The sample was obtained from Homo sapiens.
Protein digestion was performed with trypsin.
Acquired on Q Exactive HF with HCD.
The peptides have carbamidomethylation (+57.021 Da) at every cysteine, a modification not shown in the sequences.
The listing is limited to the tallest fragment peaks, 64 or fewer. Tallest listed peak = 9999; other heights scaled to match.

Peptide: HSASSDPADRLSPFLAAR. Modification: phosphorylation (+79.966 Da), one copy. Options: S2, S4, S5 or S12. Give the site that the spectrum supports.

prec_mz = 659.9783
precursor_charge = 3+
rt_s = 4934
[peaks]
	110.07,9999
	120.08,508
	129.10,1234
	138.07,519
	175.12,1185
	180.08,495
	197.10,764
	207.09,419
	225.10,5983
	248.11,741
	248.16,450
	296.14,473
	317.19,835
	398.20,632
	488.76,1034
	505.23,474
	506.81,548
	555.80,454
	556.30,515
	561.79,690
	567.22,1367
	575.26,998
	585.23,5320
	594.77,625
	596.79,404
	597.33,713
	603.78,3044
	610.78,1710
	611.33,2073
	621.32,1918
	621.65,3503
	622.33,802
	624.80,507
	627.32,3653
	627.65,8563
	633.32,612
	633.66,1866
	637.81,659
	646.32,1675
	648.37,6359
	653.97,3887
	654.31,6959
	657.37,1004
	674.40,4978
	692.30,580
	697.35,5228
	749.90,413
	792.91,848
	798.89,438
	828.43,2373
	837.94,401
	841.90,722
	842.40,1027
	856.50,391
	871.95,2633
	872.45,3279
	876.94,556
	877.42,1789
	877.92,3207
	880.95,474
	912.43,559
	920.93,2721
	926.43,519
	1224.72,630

y9(2+) at 555.80, b6 at 585.23 and y12(2+) at 697.35 will fit S12 but will not fit S5. With the modification on S12 there is a fit to y9(2+) at 555.80, b6 at 585.23 and y12(2+) at 697.35; with it on S4 there is not. A modification at S12 accounts for b2 at 225.10, b6 at 585.23 and y12(2+) at 697.35, whereas one at S2 does not. S12 is the site: HSASSDPADRLS[+79.9663]PFLAAR.

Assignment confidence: 99%
Assignments:
y1: 175.12
y3: 317.19
y6: 674.40
y9(2+): 555.80
y12(2+): 697.35
y15(2+): 841.90
y16(2+): 877.42
y17(2+): 920.93
b2: 225.10
b3: 296.14
b6: 585.23
y6-NH3: 657.37
y8-H3PO4: 856.50
y9-H3PO4(2+): 506.81
y12-H3PO4(2+): 648.37
y15-H3PO4(2+): 792.91
y16-H3PO4(2+): 828.43
y17-H3PO4(2+): 871.95
y17-NH3(2+): 912.43
b2-H2O: 207.09
b6-H2O: 567.22
b12-H3PO4(2+): 603.78
a2: 197.10
precursor-H3PO4(3+): 627.32
precursor-H2O(3+): 653.97
precursor-NH3(3+): 654.31
imm. H: 110.07
imm. F: 120.08
y9(2+) M+1: 556.30
y15(2+) M+1: 842.40
y17-H3PO4(2+) M+1: 872.45
y16(2+) M+1: 877.92